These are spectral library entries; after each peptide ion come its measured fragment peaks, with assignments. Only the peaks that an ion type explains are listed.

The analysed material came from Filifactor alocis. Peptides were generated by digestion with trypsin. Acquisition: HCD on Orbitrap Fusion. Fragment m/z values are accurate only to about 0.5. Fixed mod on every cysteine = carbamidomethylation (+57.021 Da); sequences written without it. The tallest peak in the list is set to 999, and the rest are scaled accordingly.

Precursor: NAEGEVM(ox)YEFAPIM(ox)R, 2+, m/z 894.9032
158.0;166 (a2 or y1-NH3)
186.0;367 (b2)
315.1;258 (b3)
501.2;239 (b5)
532.3;999 (y4)
533.2;224 (y4 isotope)
603.3;211 (y5)
729.0;174 (y12-H2O 2+ or b7-H2O)
750.5;449 (y6)
751.3;183 (y6 isotope)
879.4;231 (y7)
1042.3;463 (y8)
1043.4;187 (y8 isotope)
1189.4;347 (y9)
1190.4;167 (y9 isotope)
1288.4;204 (y10)
1289.4;198 (y10 isotope)
ID confidence: firm

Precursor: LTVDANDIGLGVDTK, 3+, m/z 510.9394
147.1;61 (y1)
187.1;125 (a2)
215.1;204 (b2)
230.2;113 (y2-H2O)
248.2;219 (y2)
296.2;85 (b3-H2O)
316.7;65 (y6 2+)
363.2;163 (y3)
365.5;96 (b7 2+)
462.2;54 (y4)
482.3;95 (b5-H2O)
519.2;452 (y5)
520.0;183 (y5 isotope)
632.4;86 (y6)
689.4;999 (y7)
690.3;313 (y7 isotope)
729.3;279 (b7)
730.3;159 (b7 isotope)
802.3;75 (y8)
ID confidence: firm

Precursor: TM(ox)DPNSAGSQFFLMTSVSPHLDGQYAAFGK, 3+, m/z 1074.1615
147.1;234 (y1)
249.2;399 (b2)
351.3;248 (y3)
364.1;508 (b3)
422.2;274 (y4)
493.3;278 (y5)
652.3;306 (y12 2+)
733.2;400 (b7)
841.4;311 (y8)
905.1;672 (y17 2+)
953.2;999 (y27 3+)
956.4;329 (y9)
961.7;320 (y18 2+)
1040.6;247 (y29 3+)
1069.4;434 (y10)
1108.4;283 (y20 2+)
1244.6;924 (y23 2+)
1280.3;659 (y24 2+)
1303.5;529 (y12)
1304.6;300 (y12 isotope)
1323.8;532 (y25 2+)
1381.0;579 (y26 2+)
1390.6;375 (y13)
1429.2;552 (y27 2+)
ID confidence: firm

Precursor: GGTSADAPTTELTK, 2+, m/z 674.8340
216.1;106 (b3)
356.0;213 (b5-H2O)
361.2;90 (y3)
471.1;112 (b6-H2O)
490.2;93 (y4)
542.2;219 (b7-H2O)
608.9;86 (y12-H2O 2+)
789.3;999 (y7)
790.3;494 (y7 isotope)
860.4;456 (y8)
861.4;213 (y8 isotope)
975.4;729 (y9)
976.4;483 (y9 isotope)
1046.4;458 (y10)
1047.4;220 (y10 isotope)
1133.4;175 (y11)
1134.3;86 (y11 isotope)
ID confidence: firm